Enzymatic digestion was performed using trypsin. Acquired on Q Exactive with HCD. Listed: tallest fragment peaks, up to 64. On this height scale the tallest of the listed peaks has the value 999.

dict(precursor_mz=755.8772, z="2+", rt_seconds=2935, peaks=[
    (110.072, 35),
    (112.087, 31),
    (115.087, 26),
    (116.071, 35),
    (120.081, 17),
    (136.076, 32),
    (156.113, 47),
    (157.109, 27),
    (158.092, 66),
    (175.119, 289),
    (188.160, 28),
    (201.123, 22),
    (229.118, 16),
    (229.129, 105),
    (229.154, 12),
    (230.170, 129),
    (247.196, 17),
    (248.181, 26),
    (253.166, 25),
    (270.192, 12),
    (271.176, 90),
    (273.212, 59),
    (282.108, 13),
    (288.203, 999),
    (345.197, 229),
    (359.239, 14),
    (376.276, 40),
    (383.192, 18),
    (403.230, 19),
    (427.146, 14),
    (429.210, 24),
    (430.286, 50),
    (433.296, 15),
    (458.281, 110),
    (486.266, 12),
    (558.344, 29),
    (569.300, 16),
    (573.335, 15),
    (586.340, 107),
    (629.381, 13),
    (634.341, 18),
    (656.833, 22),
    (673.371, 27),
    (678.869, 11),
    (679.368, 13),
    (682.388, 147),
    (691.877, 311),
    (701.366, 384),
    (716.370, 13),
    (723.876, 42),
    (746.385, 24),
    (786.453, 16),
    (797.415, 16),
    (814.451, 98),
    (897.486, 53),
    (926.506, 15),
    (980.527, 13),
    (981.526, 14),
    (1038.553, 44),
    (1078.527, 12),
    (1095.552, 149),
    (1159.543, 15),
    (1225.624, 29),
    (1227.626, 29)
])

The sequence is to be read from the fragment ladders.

Precursor at m/z 755.8772 and 2+, hence neutral mass 1509.740 Da.

The y series is read from the C-terminus and starts from water plus a proton (19.018):
y1 175.119: +156.101 = R
y2 288.203: +113.084 = L/I
y3 403.230: +115.027 = D
Step from the last y ion to MH+: 1107.52 = an unassigned stretch

Beginning at a proton (1.007), read the b ions from the N-terminus:
b1 345.197: +344.190 = D with the terminal +229.16
b2 458.281: +113.084 = L/I
b3 586.340: +128.059 = Q
b4 701.366: +115.026 = D
b5 814.451: +113.085 = L/I

Across the two ladders, b 814.451 to the complement of y 403.230: 294.07 = possibly M(+15.99) + M(+15.99)

Result: (tmt)-DLQDL[294.07]DLR, incomplete where a mass is shown. Each L may be isoleucine.

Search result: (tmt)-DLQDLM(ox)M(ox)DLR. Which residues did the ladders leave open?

M(ox)M(ox) weighs 294.071, for the gap of 294.07.
Total: 1509.737 Da calculated, 1509.740 Da from the precursor.

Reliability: 0.99
Fragment assignments: [(112.09, "imm. R-17"), (157.11, "y1-18"), (158.09, "y1-17"), (175.12, "y1"), (201.12, "internal-DL-28"), (229.12, "internal-DL"), (230.17, "whole tag"), (270.19, "y2-18"), (271.18, "y2-17"), (288.20, "y2"), (345.20, "b1"), (403.23, "y3"), (430.29, "a2"), (458.28, "b2"), (486.27, "y4-64"), (558.34, "a3"), (586.34, "b3"), (673.37, "a4"), (701.37, "b4"), (723.88, "p-64^2"), (746.39, "y6-64"), (786.45, "a5"), (814.45, "b5"), (897.49, "b6-64"), (1159.54, "b8-64")]